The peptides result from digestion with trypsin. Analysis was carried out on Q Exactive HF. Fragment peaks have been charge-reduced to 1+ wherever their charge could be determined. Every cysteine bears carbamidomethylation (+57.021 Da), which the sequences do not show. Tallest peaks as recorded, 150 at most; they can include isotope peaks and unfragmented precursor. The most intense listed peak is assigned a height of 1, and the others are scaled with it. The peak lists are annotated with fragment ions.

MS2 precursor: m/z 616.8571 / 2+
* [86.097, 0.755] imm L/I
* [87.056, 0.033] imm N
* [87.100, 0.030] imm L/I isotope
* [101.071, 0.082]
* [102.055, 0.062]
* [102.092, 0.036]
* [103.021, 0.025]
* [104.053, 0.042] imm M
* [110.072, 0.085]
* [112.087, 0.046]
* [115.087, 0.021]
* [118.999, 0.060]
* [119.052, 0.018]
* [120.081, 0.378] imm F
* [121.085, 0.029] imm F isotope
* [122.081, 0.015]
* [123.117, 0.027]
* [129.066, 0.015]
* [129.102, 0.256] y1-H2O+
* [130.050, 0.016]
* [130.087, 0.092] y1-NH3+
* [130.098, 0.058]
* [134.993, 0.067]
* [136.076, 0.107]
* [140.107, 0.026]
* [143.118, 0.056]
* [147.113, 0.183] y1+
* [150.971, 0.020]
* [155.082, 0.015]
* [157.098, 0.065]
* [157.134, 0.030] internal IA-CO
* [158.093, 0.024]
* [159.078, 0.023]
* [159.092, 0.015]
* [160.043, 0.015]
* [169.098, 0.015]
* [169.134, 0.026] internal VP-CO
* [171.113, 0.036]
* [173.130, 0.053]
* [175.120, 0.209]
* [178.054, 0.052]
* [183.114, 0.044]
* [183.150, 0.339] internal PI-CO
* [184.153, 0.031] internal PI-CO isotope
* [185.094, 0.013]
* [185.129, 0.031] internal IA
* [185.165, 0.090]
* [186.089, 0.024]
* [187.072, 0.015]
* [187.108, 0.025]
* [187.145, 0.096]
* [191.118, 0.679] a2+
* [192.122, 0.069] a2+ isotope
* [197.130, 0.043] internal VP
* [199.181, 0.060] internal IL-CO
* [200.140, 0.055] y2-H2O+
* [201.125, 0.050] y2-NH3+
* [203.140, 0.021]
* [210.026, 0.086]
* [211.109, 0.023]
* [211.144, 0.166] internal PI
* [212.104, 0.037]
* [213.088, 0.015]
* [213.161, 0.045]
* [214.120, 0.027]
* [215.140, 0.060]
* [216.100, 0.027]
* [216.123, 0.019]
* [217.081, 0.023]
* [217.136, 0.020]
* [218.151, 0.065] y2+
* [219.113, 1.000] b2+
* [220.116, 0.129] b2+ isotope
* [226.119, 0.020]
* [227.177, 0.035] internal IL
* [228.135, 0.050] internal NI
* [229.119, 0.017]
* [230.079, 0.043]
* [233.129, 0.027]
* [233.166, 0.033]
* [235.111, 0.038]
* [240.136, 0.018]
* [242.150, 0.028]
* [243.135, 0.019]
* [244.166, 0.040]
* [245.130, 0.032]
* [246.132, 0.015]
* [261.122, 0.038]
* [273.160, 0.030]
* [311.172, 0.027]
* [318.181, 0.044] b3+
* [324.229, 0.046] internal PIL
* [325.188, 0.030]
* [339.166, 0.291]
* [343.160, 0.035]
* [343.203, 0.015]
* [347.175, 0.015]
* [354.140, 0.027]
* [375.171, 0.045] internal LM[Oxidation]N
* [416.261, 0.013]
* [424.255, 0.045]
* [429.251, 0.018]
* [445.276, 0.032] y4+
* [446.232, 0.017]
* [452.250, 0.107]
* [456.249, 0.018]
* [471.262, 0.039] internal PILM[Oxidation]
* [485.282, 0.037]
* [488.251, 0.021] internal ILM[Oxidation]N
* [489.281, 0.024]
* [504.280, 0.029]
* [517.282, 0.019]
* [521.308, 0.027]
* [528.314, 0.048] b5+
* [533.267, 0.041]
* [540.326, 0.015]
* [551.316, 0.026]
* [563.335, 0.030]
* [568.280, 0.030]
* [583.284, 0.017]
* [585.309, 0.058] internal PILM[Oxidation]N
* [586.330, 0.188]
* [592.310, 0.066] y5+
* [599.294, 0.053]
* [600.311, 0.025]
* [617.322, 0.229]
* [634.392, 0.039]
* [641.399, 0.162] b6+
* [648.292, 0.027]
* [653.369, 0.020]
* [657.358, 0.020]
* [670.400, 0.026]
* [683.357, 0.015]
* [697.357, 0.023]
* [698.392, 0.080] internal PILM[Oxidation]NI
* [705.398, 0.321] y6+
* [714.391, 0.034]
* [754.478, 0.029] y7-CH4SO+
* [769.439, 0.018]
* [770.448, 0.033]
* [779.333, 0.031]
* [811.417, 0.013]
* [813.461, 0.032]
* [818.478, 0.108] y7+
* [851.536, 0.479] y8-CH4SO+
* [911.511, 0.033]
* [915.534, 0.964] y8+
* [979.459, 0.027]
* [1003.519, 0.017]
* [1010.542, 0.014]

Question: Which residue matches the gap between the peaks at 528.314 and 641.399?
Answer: The spacing comes out at 113.085. That corresponds to leucine or isoleucine (L/I), residue mass 113.084.

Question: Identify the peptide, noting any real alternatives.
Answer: AFVPILM[Oxidation]NIAK (prob. 0.99)

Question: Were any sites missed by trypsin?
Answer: There are none.

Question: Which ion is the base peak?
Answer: m/z 219.113 represents b2+, namely the first 2 residues (AF), charge 1+.

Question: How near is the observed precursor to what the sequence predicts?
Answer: Referenced to the computed m/z of 616.8572, the error is -0.2 ppm.

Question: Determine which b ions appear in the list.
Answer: b2, b3, b5 and b6.